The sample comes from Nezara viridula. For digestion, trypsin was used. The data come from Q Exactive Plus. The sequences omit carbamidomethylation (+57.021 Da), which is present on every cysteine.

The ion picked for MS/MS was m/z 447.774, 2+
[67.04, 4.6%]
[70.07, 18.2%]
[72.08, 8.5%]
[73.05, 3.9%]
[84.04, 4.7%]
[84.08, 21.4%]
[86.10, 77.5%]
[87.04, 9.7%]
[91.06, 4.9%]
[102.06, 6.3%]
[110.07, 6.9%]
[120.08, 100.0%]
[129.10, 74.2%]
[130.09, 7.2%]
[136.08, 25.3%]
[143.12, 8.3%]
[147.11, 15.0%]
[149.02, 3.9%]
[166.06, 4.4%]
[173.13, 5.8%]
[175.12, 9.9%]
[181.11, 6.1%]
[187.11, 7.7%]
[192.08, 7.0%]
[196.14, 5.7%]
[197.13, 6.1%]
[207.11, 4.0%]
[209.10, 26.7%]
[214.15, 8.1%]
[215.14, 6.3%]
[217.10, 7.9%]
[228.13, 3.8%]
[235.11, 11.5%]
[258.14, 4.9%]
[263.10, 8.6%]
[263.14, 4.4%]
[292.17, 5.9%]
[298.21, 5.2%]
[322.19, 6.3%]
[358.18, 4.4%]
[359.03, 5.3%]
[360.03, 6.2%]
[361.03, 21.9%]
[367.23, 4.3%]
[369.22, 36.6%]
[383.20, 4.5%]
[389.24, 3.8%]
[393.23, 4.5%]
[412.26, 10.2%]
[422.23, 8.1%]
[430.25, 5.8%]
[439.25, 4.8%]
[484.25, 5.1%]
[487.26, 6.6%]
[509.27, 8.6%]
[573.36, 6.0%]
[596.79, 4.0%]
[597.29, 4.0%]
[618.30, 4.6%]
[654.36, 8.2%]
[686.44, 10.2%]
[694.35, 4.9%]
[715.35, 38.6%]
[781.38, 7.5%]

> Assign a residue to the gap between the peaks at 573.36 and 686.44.
With a residue mass of 113.08, leucine or isoleucine (L/I) matches the gap of 113.08.

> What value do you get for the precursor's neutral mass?
893.533 Da, the result of (m/z minus 1.00728) times 2.

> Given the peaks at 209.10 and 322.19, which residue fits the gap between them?
Observed 113.09, residue mass 113.08, matched to leucine or isoleucine (L/I).

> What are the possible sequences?
1. AHLAILEK 99%

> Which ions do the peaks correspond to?
147.11 y1 | 389.24 y3 | 573.36 y5 | 686.44 y6 | 412.26 y7^2 | 209.10 b2 | 322.19 b3 | 393.23 b4 | 129.10 y1-H2O | 130.09 y1-NH3 | 258.14 y2-H2O | 181.11 a2 | 298.21 int LAI | 84.04 imm. E-H2O | 84.08 imm. K-NH3 | 86.10 imm. L/I | 102.06 imm. E | 110.07 imm. H

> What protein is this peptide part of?
Protein FAM98A (NEZAVI_LOCUS248, A0A9P0H1D7), residues 263 to 270.

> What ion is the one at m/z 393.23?
The ion b4 gives the peak at m/z 393.23; it corresponds to the first 4 residues (AHLA), charge 1+.

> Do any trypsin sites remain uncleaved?
No missed cleavages.